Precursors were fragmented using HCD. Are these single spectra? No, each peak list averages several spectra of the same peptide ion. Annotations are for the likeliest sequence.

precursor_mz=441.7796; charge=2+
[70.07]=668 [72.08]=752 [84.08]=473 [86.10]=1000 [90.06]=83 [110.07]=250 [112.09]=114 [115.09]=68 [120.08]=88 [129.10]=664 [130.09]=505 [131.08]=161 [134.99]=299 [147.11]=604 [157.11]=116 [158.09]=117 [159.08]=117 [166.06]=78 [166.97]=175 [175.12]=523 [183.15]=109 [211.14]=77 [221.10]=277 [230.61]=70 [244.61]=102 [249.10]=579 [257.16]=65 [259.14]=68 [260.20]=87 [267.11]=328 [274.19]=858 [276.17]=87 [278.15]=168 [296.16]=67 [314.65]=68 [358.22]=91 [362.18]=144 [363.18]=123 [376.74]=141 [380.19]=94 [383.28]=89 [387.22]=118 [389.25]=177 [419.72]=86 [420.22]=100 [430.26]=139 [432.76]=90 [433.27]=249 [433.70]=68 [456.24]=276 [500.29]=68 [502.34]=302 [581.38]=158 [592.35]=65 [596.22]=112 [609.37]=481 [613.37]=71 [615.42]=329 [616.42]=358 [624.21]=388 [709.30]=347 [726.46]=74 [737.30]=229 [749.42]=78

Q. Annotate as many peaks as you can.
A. y1+ 175.12 | y2+ 274.19 | y4+ 500.29 | y5+ 613.37 | y6+ 726.46 | b3+ 383.28 | b5+ 609.37 | y1-H2O+ 157.11 | y1-NH3+ 158.09 | y2-NH3+ 257.16 | b5-NH3+ 592.35 | a5+ 581.38 | parent-NH3++ 433.27 | immonium P 70.07 | immonium V 72.08 | immonium L/I 86.10 | immonium R-NH3 112.09

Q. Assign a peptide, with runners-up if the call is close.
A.
  RILPEVR: very strong, 99%

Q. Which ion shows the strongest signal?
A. m/z 86.10 is immonium L/I: the immonium ion of leucine or isoleucine.

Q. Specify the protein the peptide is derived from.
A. Fe(3+) dicitrate-binding periplasmic protein FecB (fecB, P15028), residues 69 to 75.

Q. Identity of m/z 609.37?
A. The ion b5+ gives the peak at m/z 609.37; it corresponds to the first 5 residues (RILPE), charge 1+.